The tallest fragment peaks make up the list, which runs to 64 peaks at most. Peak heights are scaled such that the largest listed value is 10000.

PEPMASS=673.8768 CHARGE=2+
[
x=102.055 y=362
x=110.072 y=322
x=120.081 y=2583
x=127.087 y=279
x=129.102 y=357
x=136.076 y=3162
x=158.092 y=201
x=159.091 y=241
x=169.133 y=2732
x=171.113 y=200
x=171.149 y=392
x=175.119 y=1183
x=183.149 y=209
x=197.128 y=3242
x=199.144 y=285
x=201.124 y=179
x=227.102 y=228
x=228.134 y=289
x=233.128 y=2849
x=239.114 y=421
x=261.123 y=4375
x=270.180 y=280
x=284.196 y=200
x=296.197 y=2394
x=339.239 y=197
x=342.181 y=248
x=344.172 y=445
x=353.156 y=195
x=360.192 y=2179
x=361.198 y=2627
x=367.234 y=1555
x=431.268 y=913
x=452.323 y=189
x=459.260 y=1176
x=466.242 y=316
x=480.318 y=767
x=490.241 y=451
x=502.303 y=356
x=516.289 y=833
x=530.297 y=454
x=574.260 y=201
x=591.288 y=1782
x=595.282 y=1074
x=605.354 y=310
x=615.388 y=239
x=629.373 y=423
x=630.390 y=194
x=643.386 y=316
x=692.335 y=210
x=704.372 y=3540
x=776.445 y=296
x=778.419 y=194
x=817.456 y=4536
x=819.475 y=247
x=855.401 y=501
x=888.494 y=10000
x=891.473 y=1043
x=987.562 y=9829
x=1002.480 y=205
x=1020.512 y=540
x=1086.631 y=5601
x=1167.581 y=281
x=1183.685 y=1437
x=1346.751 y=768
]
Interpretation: YPVVALITEWR
Conf.: 0.99
Formula: C65H99N15O16; Error: -0.3 ppm; Cleavages seen: 10 of 10; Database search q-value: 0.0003; Measured neutral mass: 1345.739 Da
Peak annotations:
[
x=102.055 y=362 "imm(E)"
x=110.072 y=322 "unknown"
x=120.081 y=2583 "unknown"
x=127.087 y=279 "unknown"
x=129.102 y=357 "unknown"
x=136.076 y=3162 "imm(Y)"
x=158.092 y=201 "y1-NH3"
x=159.091 y=241 "imm(W)"
x=169.133 y=2732 "internal PV-CO"
x=171.113 y=200 "internal VA"
x=171.149 y=392 "internal VV-CO"
x=175.119 y=1183 "y1"
x=183.149 y=209 "unknown"
x=197.128 y=3242 "internal PV"
x=199.144 y=285 "internal VV"
x=201.124 y=179 "unknown"
x=227.102 y=228 "unknown"
x=228.134 y=289 "unknown"
x=233.128 y=2849 "a2"
x=239.114 y=421 "unknown"
x=261.123 y=4375 "b2"
x=270.180 y=280 "internal VVA"
x=284.196 y=200 "internal VAL"
x=296.197 y=2394 "internal PVV"
x=339.239 y=197 "unknown"
x=342.181 y=248 "b3-H2O"
x=344.172 y=445 "y2-NH3"
x=353.156 y=195 "unknown"
x=360.192 y=2179 "b3"
x=361.198 y=2627 "y2"
x=367.234 y=1555 "internal PVVA"
x=431.268 y=913 "a4"
x=452.323 y=189 "unknown"
x=459.260 y=1176 "b4"
x=466.242 y=316 "unknown"
x=480.318 y=767 "internal PVVAL"
x=490.241 y=451 "y3"
x=502.303 y=356 "a5"
x=516.289 y=833 "unknown"
x=530.297 y=454 "b5"
x=574.260 y=201 "y4-NH3"
x=591.288 y=1782 "y4"
x=595.282 y=1074 "unknown"
x=605.354 y=310 "unknown"
x=615.388 y=239 "a6"
x=629.373 y=423 "unknown"
x=630.390 y=194 "unknown"
x=643.386 y=316 "b6"
x=692.335 y=210 "unknown"
x=704.372 y=3540 "y5"
x=776.445 y=296 "unknown"
x=778.419 y=194 "unknown"
x=817.456 y=4536 "y6"
x=819.475 y=247 "unknown"
x=855.401 y=501 "unknown"
x=888.494 y=10000 "y7"
x=891.473 y=1043 "unknown"
x=987.562 y=9829 "y8"
x=1002.480 y=205 "unknown"
x=1020.512 y=540 "unknown"
x=1086.631 y=5601 "y9"
x=1167.581 y=281 "unknown"
x=1183.685 y=1437 "y10"
x=1346.751 y=768 "p"
]

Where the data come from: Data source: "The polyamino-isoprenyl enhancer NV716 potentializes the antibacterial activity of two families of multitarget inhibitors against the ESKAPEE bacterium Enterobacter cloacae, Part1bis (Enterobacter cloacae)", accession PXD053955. Organism of origin: Enterobacter cloacae. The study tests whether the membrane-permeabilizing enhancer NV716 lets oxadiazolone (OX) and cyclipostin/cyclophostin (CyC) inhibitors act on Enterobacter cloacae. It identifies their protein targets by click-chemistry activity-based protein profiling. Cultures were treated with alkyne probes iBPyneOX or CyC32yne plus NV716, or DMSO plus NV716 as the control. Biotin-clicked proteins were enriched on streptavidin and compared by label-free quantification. Conditions of this sample: strain: ATCC 23355; material: cell lysate; extract: streptavidin enrichment of click-labelled proteins. Digestion: trypsin. Recorded on Q Exactive Plus. Charge deconvolution was applied to those fragments whose charge was readable.